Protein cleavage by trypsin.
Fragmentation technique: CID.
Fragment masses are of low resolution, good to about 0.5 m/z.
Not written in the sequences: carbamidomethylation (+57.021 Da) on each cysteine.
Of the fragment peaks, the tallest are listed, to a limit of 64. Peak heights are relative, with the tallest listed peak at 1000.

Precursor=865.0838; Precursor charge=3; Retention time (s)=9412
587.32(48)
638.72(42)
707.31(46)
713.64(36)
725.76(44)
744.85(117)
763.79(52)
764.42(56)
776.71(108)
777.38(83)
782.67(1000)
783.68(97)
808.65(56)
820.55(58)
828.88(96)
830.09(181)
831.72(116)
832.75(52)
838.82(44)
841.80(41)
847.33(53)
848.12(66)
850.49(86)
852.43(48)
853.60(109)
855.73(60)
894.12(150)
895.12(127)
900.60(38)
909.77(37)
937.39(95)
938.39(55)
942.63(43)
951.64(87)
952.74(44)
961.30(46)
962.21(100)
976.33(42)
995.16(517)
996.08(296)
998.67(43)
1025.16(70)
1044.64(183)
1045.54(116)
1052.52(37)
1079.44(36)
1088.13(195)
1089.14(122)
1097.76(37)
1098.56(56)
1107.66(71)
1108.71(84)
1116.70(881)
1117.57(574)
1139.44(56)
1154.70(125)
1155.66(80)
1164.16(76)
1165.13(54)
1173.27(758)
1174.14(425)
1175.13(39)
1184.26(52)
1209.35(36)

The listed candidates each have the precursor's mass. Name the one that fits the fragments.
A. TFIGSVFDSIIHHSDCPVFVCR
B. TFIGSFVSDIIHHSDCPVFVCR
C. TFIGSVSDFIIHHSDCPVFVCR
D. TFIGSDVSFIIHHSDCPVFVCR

Answer C: TFIGSVSDFIIHHSDCPVFVCR. The counts of b and y ions that match are 14 for A, 13 for B, 16 for C and 14 for D.

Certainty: 99%
Assignments: 587.32 b6-H2O+; 707.31 y11++; 744.85 y19+++; 777.38 y6+; 782.67 y20+++; 828.88 b15++; 831.72 y21+++; 894.12 y14++; 937.39 y7+; 938.39 y7+ isotope; 951.64 y15++; 995.16 y16++; 1044.64 y17++; 1052.52 y8+; 1088.13 y18++; 1116.70 y19++; 1139.44 y9+; 1173.27 y20++